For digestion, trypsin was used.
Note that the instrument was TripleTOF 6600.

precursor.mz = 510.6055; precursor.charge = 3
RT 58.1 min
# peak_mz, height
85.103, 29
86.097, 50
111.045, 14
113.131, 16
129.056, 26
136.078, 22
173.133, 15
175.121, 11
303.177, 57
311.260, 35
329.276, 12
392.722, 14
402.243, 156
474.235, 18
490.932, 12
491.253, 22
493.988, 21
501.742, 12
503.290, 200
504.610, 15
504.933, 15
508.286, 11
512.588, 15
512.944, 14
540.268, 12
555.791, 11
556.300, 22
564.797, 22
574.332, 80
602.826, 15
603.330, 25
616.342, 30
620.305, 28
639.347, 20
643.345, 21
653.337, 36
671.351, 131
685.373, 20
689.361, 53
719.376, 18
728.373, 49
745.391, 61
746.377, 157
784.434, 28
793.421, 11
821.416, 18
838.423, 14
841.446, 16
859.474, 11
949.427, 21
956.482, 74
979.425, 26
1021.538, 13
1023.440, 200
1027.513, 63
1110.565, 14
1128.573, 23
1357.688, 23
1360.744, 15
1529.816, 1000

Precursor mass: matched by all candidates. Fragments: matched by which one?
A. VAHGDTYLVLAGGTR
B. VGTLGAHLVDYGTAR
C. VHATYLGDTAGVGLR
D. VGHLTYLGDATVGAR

D, VGHLTYLGDATVGAR. The counts of b and y ions that match are 3 for A, 1 for B, 2 for C and 17 for D.

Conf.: firm, 99%
Labelled peaks:
imm. L/I: 86.097
imm. Y: 136.078
y1+: 175.121
y3+: 303.177
b7++: 392.722
y4+: 402.243
y5+: 503.290
precursor-H2O+++: 504.610
precursor-NH3+++: 504.933
b5+: 508.286
b11-H2O++: 555.791
b11++: 564.797
y6+: 574.332
b6-H2O+: 653.337
b6+: 671.351
y7+: 689.361
y8-H2O+: 728.373
y8+: 746.377
b7+: 784.434
b8+: 841.446
y9+: 859.474
b9+: 956.482
b10+: 1027.513
b11-H2O+: 1110.565
b11+: 1128.573